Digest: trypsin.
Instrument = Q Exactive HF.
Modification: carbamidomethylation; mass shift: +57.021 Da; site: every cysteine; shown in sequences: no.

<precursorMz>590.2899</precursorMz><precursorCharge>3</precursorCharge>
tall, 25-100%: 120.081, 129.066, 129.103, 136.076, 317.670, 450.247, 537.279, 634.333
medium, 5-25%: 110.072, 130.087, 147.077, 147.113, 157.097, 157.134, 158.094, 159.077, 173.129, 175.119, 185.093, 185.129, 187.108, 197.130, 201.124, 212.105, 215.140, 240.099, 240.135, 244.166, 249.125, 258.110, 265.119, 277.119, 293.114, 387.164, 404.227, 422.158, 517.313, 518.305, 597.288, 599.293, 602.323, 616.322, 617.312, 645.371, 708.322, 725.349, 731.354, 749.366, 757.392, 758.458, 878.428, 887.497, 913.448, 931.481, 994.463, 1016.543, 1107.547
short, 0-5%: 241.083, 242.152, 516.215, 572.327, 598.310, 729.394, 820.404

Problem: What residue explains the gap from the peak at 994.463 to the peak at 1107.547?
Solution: The gap is 113.084, which matches leucine or isoleucine (L/I), residue mass 113.084.

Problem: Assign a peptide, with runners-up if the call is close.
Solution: EQFEKISSADPSGAFR, probability 99%

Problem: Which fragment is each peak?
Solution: 175.12: y1; 450.25: y4; 537.28: y5; 634.33: y6; 317.67: y6^2+; 749.37: y7; 820.40: y8; 994.46: y10; 1107.55: y11; 258.11: b2; 158.09: y1-NH3; 616.32: y6-H2O; 617.31: y6-NH3; 731.35: y7-H2O; 240.10: b2-H2O; 241.08: b2-NH3; 387.16: b3-H2O; 516.22: b4-H2O; 757.39: b6-H2O; 129.07: int GA; 157.10: int PS-CO; 159.08: int SA; 173.13: int IS-CO; 185.09: int PS; 201.12: int IS; 249.13: int FE-CO; 277.12: int FE; 120.08: immonium F

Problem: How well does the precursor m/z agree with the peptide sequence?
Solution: Expected m/z 590.2882; deviation +2.9 ppm.